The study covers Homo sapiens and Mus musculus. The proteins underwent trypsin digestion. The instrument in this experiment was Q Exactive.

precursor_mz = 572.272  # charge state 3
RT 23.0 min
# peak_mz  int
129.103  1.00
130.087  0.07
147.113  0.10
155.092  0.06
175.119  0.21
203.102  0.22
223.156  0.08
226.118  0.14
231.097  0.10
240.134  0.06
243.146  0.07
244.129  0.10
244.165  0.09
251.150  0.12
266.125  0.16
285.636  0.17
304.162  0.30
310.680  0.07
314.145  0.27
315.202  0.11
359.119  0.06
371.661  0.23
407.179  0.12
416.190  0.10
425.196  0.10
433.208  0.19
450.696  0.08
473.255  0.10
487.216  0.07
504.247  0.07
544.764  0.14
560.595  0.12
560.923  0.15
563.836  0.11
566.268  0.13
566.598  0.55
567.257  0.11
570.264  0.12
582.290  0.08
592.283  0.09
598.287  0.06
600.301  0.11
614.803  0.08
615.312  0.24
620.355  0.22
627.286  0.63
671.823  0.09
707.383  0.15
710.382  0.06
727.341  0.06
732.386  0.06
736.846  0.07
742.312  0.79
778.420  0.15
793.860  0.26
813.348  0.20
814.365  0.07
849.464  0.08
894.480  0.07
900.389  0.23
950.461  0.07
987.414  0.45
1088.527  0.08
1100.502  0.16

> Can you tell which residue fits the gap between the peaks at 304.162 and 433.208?
gap=129.046; residue=glutamate (E); residue mass=129.043

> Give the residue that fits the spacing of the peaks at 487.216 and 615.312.
For a gap of 128.096, the match is lysine (K), with residue mass 128.095.

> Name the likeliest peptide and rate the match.
KDENKLSSAN[+0.9840]GHEER (0.99)

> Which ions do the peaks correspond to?
742.31 y6
627.29 y5
566.60 precursor-NH3+++
987.41 y9
304.16 y2
314.15 y5++
793.86 y14++
615.31 b5
900.39 y8
371.66 y6++
175.12 y1
813.35 y7
433.21 y3
285.64 y4++
1100.50 y10
226.12 b2-H2O
544.76 b10++
566.27 precursor-H2O+++
570.26 y4
407.18 y7++
244.13 b2
671.82 y12++
450.70 y8++
614.80 y11++
1088.53 b10
243.15 int NK
487.22 b4
710.38 b6-H2O
727.34 y13-H2O++
359.12 int DEN
598.29 b5-NH3

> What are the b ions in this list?
b2, b4, b5 and b10.

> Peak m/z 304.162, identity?
m/z 304.162 is identified as y2, representing the last 2 residues (ER), charge 1+.